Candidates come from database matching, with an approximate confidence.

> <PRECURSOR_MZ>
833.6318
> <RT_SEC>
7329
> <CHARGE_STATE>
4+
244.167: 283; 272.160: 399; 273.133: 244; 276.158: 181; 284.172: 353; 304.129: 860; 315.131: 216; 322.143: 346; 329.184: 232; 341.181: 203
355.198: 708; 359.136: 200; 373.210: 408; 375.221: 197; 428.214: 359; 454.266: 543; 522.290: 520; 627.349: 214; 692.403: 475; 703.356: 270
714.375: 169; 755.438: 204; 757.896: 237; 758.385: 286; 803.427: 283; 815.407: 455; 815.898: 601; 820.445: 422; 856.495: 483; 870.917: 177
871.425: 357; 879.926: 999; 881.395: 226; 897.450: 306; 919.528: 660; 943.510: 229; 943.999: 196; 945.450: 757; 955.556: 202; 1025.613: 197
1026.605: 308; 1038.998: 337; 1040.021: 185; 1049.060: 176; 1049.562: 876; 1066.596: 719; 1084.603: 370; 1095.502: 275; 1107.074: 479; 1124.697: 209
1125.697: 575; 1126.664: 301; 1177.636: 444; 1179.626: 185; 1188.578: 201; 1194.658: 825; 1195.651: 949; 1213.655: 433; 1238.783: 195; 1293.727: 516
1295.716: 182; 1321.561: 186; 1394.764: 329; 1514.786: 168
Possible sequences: {"GTYLGDWYSVNWMEDSDVEDLTKETLHK": "confident, 99%"}
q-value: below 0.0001 | Protein: Legumain (Lgmn, O89017) | Protein's organism: Mus musculus | Precursor neutral mass: 3330.498 Da | Order not fixed by the main ion series: G1-Y3, L4-Y8, S9-V10, N11-W12, D17-V18, D20-L21, E24-L26, H27-K28
Interpreted peaks: y2 +HK 284.172, y5 +ETL 627.349, y6 +K 755.438, y7 +T 856.495, y9 +DL 1084.603, y10 +E 1213.655, y12++ +DV 714.375, y13 +S 1514.786, y13++ 757.896, y14++ +D 815.407, y15++ +E 879.926, y16++ +M 945.450, y18++ +NW 1095.502, y20++ +SV 1188.578, b3 +GTY 322.143, y9-H2O 1066.596, y10-H2O 1195.651, y11-NH3 1295.716, y15-H2O++ 870.917, y15-NH3++ 871.425, b3-H2O 304.129, GDW internal 359.136
Apparently also in the isolation window: SALTVQFVQGIFVEK (2+, m/z 833.46): y2 276.158, b4 373.210, y6 692.403, y8 919.528, y10 1194.658, y11 1293.727

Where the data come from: The specimen is from Mus musculus. The protein sample was treated with trypsin for digestion. Spectra were recorded on Orbitrap Exploris 480 using HCD fragmentation.